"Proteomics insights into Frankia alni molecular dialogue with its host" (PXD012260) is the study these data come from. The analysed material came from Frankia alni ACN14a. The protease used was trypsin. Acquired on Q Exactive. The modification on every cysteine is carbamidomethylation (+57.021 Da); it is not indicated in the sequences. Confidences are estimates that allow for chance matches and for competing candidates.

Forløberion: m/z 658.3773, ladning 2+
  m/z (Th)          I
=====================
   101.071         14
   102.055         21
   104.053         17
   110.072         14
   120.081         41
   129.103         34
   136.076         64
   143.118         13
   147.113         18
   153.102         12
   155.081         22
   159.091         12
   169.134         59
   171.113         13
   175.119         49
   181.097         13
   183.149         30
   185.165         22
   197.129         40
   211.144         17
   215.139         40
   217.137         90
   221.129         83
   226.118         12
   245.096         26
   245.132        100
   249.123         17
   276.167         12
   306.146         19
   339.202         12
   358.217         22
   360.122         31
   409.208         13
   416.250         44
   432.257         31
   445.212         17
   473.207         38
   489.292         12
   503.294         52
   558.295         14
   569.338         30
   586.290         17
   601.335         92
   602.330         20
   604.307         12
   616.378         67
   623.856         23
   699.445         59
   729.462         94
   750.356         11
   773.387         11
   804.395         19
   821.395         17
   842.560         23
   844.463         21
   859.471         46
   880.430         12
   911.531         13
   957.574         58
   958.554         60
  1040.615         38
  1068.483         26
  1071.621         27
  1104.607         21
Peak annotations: 147.113 y1 +K; 699.445 y7; 859.471 y8 +C; 1071.621 y10 +IV; 245.132 b2 +IM; 358.217 b3 +I; 129.103 y1-H2O; 217.137 a2; 226.118 internal-PAG; 339.202 internal-PAGL; 104.053 immonium M
Proposed sequence: IMIVCPAGLTLK 90%
PTMs: only the fixed ones
Calculated monoisotopic mass: 1314.7404 Da
Error: -0.2 ppm
Matched intensity: 22%
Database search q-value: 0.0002
Source protein: Helicase (FRAAL0248, Q0RU19)
Residues: 235-246
Taxon: Frankia alni
Probable second peptide in the scan: LPM(ox)DILLAGVTR/2 at m/z 657.88, with 175.119 y1; 211.144 b2; 276.167 y2; 432.257 y4; 473.207 b4; 503.294 y5; 586.290 b5; 616.378 y6; 729.462 y7; 957.574 y9; 1104.607 y10